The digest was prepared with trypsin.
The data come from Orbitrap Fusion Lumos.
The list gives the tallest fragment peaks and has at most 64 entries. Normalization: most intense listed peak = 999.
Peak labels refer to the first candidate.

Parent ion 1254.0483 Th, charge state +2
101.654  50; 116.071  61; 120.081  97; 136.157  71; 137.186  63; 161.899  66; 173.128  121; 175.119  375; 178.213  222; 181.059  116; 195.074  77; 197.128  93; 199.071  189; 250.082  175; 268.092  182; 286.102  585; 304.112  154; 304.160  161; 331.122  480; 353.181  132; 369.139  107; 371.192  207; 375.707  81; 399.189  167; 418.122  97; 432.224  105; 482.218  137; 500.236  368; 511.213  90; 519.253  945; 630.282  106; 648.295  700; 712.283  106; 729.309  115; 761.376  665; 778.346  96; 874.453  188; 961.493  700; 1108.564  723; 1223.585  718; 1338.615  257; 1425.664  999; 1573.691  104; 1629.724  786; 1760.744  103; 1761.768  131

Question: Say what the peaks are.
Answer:
mz,ion
120.081,immonium F
175.119,y1
199.071,b2-H2O
286.102,b3-H2O
304.112,b3
304.160,y2
331.122,int. TND
399.189,b4-H2O
432.224,y3
500.236,b5-H2O
519.253,y4
630.282,y5-H2O
648.295,y5
729.309,b7-H2O
761.376,y6
778.346,y13-NH3++
874.453,y7
961.493,y8
1108.564,y9
1223.585,y10
1338.615,y11
1425.664,y12
1629.724,y14
1760.744,y15

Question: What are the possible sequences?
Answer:
1. ESSITNDMGFSDDFSLLESQER (firm)

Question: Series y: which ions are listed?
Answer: y1, y2, y3, y4, y5, y6, y7, y8, y9, y10, y11, y12, y14 and y15.

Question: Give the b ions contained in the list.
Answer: b3.

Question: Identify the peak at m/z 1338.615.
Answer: The ion at m/z 1338.615 is y11, corresponding to the last 11 residues (DDFSLLESQER), charge 1+.